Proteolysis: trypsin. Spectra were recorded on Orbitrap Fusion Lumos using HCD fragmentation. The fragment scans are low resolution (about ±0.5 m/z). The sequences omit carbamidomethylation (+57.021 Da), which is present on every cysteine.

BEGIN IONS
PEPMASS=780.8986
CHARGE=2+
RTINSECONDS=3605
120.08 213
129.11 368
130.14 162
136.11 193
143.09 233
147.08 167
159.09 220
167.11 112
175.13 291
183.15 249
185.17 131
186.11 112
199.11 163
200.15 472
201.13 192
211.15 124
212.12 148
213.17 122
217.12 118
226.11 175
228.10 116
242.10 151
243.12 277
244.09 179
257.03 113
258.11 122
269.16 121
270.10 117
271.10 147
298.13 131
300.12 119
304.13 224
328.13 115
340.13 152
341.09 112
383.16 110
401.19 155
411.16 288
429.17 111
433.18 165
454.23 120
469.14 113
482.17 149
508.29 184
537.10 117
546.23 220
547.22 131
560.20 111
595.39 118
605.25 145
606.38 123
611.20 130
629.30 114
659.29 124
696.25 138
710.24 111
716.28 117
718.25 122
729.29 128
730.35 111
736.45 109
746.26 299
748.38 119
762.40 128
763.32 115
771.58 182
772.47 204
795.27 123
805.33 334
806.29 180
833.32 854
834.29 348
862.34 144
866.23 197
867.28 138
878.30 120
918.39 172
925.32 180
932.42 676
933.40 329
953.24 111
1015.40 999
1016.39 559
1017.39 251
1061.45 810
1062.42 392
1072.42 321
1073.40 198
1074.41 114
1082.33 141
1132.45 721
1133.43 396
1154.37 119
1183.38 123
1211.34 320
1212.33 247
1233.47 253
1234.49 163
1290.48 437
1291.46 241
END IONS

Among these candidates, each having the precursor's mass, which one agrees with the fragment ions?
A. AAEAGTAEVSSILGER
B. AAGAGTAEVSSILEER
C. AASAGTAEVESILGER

B, AAGAGTAEVSSILEER. Number of matched b and y ions: 4 for A, 20 for B and 5 for C.

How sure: near certain, 99%
Peak assignments: 1015.40 -> b12; 833.32 -> y7; 1061.45 -> y9; 1132.45 -> y10; 932.42 -> y8; 1016.39 -> b12 M+1; 200.15 -> b3; 1290.48 -> y12; 1133.43 -> y10 M+1; 1062.42 -> y9 M+1; 834.29 -> y7 M+1; 933.40 -> y8 M+1; 746.26 -> y6; 175.13 -> y1; 411.16 -> b6-H2O; 243.12 -> a4; 1233.47 -> y11; 1291.46 -> y12 M+1; 143.09 -> b2; 304.13 -> y2; 546.23 -> y4; 433.18 -> y3; 1234.49 -> y11 M+1; 401.19 -> a6; 482.17 -> b7-H2O; 271.10 -> b4; 611.20 -> b8-H2O; 729.29 -> y6-NH3; 659.29 -> y5; 300.12 -> a5; 328.13 -> b5; 710.24 -> b9-H2O; 429.17 -> b6